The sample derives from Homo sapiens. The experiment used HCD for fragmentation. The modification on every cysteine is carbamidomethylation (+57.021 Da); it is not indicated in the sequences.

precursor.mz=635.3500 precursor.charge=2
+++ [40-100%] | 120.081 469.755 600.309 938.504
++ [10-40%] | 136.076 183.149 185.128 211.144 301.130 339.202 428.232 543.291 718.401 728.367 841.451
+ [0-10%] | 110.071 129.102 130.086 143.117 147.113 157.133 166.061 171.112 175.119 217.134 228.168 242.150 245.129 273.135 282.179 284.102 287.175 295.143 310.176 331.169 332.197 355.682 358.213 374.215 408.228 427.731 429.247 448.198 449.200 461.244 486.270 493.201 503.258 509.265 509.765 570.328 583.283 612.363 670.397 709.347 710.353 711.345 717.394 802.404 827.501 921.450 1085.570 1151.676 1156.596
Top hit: LAFPLQPEAQR (0.99)
Modified residues: none
Chemical formula: C58H92N16O16
Calculated monoisotopic mass: 1268.6877 Da
Protein's organism: Homo sapiens
Precursor neutral mass: 1268.685 Da
Order not fixed by the main ion series: L1-A2, A9-Q10
Fragment matches: y1 = 175.119; y3 = 374.215; y4 = 503.258; y5 = 600.309; y6 = 728.367; y7 = 841.451; y8 = 938.504; y8²⁺ = 469.755; y9 = 1085.570; y9²⁺ = 543.291; b2 = 185.128; b3 = 332.197; b4 = 429.247; b6 = 670.397; y5-NH3 = 583.283; y6-H2O = 710.353; y6-NH3 = 711.345; y6-H2O²⁺ = 355.682; y8-NH3²⁺ = 461.244; a2 = 157.133; PL-CO internal = 183.149; PL internal = 211.144; FP-CO internal = 217.134; LQ internal = 242.150; FP internal = 245.129; PLQ internal = 339.202; FPL internal = 358.213; FPLQ internal = 486.270; immonium F = 120.081